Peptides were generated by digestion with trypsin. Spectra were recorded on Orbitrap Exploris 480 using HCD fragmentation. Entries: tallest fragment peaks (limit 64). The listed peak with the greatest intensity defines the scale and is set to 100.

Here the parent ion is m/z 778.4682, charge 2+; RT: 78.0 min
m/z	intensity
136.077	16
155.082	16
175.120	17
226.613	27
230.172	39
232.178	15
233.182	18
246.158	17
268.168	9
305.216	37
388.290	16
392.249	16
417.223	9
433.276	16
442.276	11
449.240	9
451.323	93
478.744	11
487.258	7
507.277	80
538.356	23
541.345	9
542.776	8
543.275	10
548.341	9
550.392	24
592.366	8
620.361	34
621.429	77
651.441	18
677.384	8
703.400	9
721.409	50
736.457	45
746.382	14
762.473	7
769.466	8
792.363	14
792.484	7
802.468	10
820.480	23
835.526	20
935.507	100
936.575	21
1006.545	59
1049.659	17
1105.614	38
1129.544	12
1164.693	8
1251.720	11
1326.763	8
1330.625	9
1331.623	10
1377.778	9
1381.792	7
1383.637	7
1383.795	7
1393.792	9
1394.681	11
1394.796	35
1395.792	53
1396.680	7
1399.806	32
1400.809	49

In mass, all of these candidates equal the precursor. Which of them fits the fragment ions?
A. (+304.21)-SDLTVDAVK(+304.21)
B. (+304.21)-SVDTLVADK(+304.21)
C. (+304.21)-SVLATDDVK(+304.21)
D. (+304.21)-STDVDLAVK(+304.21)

A ((+304.21)-SDLTVDAVK(+304.21)).

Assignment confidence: 99%
Fragment annotation: 451.323 y(1)+, 550.392 y(2)+, 621.429 y(3)+, 736.457 y(4)+, 835.526 y(5)+, 936.575 y(6)+, 1049.659 y(7)+, 1164.693 y(8)+, 392.249 b(1)+, 507.277 b(2)+, 620.361 b(3)+, 721.409 b(4)+, 820.480 b(5)+, 935.507 b(6)+, 1006.545 b(7)+, 1105.614 b(8)+, 703.400 b(4)-H2O+, 802.468 b(5)-H2O+, 592.366 a(3)+, 792.484 a(5)+, 769.466 p-H2O++, 305.216 tag ion